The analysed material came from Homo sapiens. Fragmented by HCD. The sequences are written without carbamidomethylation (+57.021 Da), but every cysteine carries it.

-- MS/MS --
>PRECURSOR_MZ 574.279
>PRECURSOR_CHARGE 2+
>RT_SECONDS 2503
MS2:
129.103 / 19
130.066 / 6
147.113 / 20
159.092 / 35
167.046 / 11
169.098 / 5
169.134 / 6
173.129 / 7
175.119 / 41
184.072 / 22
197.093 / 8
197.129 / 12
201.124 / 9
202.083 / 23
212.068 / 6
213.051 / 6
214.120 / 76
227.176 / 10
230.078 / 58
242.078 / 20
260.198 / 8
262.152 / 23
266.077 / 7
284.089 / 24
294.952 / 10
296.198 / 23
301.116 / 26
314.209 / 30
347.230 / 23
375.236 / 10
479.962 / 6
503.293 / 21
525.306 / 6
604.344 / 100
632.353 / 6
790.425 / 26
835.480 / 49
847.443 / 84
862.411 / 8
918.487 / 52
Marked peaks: Imm-W 159.092, internal IS-CO 173.129, y1 175.119, internal IS 201.124, a2 202.083, b2-H2O 212.068, b2-NH3 213.051, b2 230.078, y2 262.152, b3-NH3 284.089, b3 301.116, y3 375.236, y4 503.293, y5 604.344, y6 790.425, y7 847.443, y8 918.487
Match: NDAGWTQISR
Match confidence: 0.99
Modifications: none
Share of listed intensity explained: 58%
Bond coverage: 8 of 9
Species: Homo sapiens